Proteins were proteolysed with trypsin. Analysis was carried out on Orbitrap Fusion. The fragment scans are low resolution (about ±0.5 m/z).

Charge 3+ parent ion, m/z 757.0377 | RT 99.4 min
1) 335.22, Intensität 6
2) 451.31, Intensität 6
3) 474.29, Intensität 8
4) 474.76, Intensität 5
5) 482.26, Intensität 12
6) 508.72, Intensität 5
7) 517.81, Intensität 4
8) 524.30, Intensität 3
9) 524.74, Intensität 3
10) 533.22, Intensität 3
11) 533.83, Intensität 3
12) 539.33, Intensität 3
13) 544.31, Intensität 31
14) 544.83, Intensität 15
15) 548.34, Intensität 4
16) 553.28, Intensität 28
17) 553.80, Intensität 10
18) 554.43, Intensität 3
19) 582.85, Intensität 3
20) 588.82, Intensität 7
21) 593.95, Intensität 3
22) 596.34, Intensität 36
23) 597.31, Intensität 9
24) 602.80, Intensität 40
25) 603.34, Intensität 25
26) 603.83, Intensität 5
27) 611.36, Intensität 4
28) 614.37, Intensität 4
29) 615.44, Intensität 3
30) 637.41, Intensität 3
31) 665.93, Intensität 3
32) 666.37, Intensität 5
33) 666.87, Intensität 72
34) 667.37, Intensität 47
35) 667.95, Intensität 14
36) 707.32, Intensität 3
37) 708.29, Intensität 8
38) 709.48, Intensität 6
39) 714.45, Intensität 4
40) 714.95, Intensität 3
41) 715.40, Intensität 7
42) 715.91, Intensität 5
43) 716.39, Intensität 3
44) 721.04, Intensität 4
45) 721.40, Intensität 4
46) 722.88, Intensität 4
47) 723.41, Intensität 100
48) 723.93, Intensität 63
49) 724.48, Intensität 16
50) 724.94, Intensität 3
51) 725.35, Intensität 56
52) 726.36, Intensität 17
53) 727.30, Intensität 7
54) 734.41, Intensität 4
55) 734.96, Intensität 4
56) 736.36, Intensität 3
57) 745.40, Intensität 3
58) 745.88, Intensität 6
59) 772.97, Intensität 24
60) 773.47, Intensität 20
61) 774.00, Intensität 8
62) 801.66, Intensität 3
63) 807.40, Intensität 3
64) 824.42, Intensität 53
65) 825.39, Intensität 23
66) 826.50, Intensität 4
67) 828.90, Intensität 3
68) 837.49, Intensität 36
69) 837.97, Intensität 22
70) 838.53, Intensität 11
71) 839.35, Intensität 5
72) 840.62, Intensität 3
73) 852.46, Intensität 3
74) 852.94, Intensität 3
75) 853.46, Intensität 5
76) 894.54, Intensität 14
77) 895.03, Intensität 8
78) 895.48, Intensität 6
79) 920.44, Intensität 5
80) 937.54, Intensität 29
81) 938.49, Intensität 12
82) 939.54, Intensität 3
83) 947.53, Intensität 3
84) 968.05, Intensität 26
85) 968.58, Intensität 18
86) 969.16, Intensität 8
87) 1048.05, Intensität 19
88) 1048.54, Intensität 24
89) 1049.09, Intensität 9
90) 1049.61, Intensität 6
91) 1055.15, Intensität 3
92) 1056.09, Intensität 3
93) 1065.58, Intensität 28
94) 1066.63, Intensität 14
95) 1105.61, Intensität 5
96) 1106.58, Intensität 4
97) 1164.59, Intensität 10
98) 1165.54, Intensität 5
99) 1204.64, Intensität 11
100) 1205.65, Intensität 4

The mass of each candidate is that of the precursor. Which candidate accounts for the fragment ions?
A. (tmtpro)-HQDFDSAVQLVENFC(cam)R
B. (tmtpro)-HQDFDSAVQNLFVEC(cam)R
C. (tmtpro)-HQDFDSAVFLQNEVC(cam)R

A, that is, (tmtpro)-HQDFDSAVQLVENFC(cam)R.

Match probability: 99%
Peak labels: y2 335.22, y3 482.26, y4 596.34, y5 725.35, y6 824.42, y7 937.54, y8 1065.58, y9 1164.59, y9++ 582.85, b5 947.53, b7 1105.61, b8 1204.64, b8++ 602.80, b9++ 666.87, b10++ 723.41, b11++ 772.97, b12++ 837.49, b13++ 894.54, b14++ 968.05, b15++ 1048.05, y5-H2O 707.32, y5-NH3 708.29, y6-NH3 807.40, y7-NH3 920.44, b7++ or b2-NH3 553.28, y4 iso1 597.31, y5 iso1 726.36, y6 iso1 825.39, y7 iso1 938.49, y8 iso1 1066.63, b7 iso1 1106.58, y9 iso1 1165.54, b8 iso1 1205.65